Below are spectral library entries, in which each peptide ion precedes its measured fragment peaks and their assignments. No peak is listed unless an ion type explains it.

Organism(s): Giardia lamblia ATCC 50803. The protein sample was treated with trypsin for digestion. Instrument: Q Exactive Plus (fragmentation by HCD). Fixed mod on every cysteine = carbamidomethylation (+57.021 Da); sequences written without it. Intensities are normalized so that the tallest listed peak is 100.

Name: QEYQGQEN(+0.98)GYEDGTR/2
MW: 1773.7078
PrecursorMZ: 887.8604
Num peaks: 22
136.075 79 imm(Y)
175.119 25 y_1
230.114 13 a_2
240.098 13 b_2-H2O
241.082 9 b_2-NH3
258.109 33 b_2
292.130 29 int(YQ)
333.188 65 y_3
403.161 14 b_3-H2O
404.144 12 b_3-NH3
421.171 27 b_3
448.214 14 y_4
577.257 12 y_5
589.230 7 b_5-NH3
797.340 42 y_7
878.855 70 prec-H2O(2+)
912.365 25 y_8
1041.419 38 y_9
1169.454 13 y_10
1226.493 100 y_11
1354.558 26 y_12
1517.608 29 y_13
Probability correct: 99%

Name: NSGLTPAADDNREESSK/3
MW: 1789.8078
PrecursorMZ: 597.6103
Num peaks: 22
129.102 85 y_1-H2O
130.086 19 y_1-NH3
147.113 30 y_1
174.087 20 a_2
184.072 4 b_2-H2O
202.083 28 b_2
240.135 11 int(PAA)
258.144 9 int(SGL)
259.104 19 b_3
341.182 8 int(TPAA)
372.188 10 b_4
425.204 13 y_7(2+)
611.276 10 y_11(2+)
650.788 8 y_12-H2O(2+)
659.797 100 y_12(2+)
701.323 10 y_13-H2O(2+)
710.321 54 y_13(2+)
795.371 13 y_15(2+)
795.869 17 y_15(2+) iso1
964.431 5 y_8
1221.536 5 y_11
1318.585 13 y_12
Probability correct: 99%

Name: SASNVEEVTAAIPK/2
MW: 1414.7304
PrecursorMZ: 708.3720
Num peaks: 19
102.055 17 imm(E)
129.102 56 y_1-H2O
130.087 20 y_1-NH3
131.082 31 a_2
147.113 50 y_1
159.077 50 b_2
226.154 15 y_2-H2O
244.165 100 y_2
342.141 18 b_4-H2O
343.124 10 b_4-NH3
360.152 14 b_4
431.227 10 a_5
442.195 12 b_5-NH3
459.218 17 b_5
600.372 20 y_6
699.437 11 y_7
828.488 21 y_8
957.524 48 y_9
1056.602 15 y_10
Probability correct: 99%